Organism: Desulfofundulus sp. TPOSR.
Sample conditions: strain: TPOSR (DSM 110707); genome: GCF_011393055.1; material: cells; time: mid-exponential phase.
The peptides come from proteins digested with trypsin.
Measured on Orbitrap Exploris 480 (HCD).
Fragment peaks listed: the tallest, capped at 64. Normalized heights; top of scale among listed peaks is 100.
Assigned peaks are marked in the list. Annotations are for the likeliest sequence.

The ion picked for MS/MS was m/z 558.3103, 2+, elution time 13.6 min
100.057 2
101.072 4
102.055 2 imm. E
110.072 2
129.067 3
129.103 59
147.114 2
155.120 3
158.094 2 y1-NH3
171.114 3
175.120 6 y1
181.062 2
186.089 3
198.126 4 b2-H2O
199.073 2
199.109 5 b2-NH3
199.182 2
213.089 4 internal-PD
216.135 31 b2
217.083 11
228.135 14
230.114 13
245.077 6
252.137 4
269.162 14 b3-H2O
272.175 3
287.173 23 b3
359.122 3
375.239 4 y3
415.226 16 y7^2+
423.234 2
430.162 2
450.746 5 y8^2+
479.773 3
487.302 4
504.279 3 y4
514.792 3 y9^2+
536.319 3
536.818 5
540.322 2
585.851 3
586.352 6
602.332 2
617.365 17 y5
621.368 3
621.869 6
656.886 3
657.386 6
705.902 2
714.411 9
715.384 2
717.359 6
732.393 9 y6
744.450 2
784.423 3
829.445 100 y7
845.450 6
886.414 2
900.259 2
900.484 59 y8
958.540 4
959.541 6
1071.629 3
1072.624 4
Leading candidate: SKAPDLEISR 0.99
Chemical formula: C47H82N14O17
Precursor error: +7.0 ppm
Backbone bonds with an ion: 8 of 9
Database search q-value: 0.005
Peptide ends: one end was not made by the enzyme
Order not fixed by the main ion series: I8-S9